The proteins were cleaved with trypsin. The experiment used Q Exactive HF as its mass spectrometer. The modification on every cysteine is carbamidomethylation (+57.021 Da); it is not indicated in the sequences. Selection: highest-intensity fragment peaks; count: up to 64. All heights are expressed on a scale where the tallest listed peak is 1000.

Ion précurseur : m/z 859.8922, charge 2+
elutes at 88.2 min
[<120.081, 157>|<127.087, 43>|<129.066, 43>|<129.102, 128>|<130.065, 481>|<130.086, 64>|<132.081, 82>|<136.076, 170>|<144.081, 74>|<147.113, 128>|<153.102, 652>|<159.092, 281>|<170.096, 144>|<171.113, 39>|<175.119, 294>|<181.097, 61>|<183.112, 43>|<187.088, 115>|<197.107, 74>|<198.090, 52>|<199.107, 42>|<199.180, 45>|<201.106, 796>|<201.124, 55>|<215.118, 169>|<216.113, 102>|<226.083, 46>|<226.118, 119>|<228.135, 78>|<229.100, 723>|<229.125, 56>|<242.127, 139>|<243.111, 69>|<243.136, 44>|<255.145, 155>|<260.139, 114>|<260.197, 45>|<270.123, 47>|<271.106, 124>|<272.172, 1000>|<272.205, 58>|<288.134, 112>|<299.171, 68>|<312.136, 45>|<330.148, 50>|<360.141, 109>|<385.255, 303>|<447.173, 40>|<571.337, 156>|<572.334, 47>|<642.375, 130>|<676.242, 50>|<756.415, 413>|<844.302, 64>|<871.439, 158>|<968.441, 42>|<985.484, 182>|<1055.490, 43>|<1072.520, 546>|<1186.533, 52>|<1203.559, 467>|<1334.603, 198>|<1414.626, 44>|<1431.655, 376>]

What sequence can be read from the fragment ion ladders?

The 2+ precursor ion, m/z 859.8922, has neutral mass 1717.770 Da.

y ladder from the C-terminus, baseline water + proton = 19.018:
y1 175.119: +156.101 = R
y2 272.172: +97.053 = P
y3 385.255: +113.083 = L/I
y4 571.337: +186.082 = W
y5 642.375: +71.038 = A
y6 756.415: +114.040 = N
y7 871.439: +115.024 = D
y8 985.484: +114.045 = N
y9 1072.520: +87.036 = S
y10 1203.559: +131.039 = M
y11 1334.603: +131.044 = M
y12 1431.655: +97.052 = P
Last y ion to whole peptide (MH+): 287.12 = a gap that could be M + R, or T + W

Reading, N- to C-terminus: [287.12 Da]PMMSNDNAWLPR (unresolved stretches are given as masses). Leu and Ile weigh the same, so both are written L.

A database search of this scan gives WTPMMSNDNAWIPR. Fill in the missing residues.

The gap of 287.12 is WT, calculated 287.127.
Calculated mass 1717.770 Da; observed 1717.770 Da.

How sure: 99%
What each peak is: 159.092: immonium W, 171.113: internal TP-CO, 175.119: y1, 181.097: internal TP-H2O, 199.107: internal TP, 201.106: internal PM-CO, 229.100: internal PM, 255.145: y2-NH3, 260.139: a2, 270.123: b2-H2O, 272.172: y2, 288.134: b2, 312.136: internal TPM-H2O, 330.148: internal TPM, 360.141: internal PMM, 385.255: y3, 447.173: internal PMMS, 571.337: y4, 642.375: y5, 676.242: internal PMMSND, 756.415: y6, 871.439: y7, 985.484: y8, 1055.490: y9-NH3, 1072.520: y9, 1186.533: y10-NH3, 1203.559: y10, 1334.603: y11, 1414.626: y12-NH3, 1431.655: y12